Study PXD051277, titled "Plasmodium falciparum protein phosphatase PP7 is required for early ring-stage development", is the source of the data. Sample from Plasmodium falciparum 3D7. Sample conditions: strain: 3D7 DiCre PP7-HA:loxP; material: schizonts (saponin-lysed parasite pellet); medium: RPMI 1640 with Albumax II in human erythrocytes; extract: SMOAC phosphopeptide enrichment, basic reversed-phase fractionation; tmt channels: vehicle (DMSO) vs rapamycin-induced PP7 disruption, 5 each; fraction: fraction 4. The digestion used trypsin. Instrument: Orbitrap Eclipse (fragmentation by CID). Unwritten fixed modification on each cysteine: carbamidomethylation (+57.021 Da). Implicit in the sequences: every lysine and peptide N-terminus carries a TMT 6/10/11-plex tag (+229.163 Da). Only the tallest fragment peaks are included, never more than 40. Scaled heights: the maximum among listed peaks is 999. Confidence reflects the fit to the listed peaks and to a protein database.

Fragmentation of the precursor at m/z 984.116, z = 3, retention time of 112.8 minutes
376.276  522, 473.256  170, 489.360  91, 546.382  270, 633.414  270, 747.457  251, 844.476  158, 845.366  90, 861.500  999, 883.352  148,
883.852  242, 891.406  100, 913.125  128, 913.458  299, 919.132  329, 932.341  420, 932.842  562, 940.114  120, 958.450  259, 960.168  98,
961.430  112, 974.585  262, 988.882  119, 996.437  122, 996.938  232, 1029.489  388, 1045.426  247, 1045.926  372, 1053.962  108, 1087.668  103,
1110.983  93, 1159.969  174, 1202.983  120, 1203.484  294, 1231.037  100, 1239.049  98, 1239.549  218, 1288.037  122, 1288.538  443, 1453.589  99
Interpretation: DQPCDIAS(ph)QES(ph)NELINNSGIK - very strong, 99%
Modified residues: phosphorylation on S8 and phosphorylation on S11
Intensity explained: 47%
Bonds covered: 13 of 20
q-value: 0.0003
Source protein: CCR4-NOT transcription complex subunit 1, putative (PF3D7_1103800, Q8IIW4)
Species: Plasmodium falciparum
Precursor neutral mass: 2949.326 Da
Residues whose order the peaks leave open: D1-Q2, P3-D5, S8-E10, S11-E13
Ions assigned: y6 at 861.500, y1 at 376.276, b7 at 1029.489, y3 at 546.382, y4 at 633.414, y7 at 974.585, b6 at 958.450, y5 at 747.457, y19 2+ at 1239.549, b2 at 473.256, y6-NH3 at 844.476, y14 2+ at 961.430, y8 at 1087.668, y19-NH3 2+ at 1231.037, b10 at 1453.589, y2 at 489.360, b5 at 845.366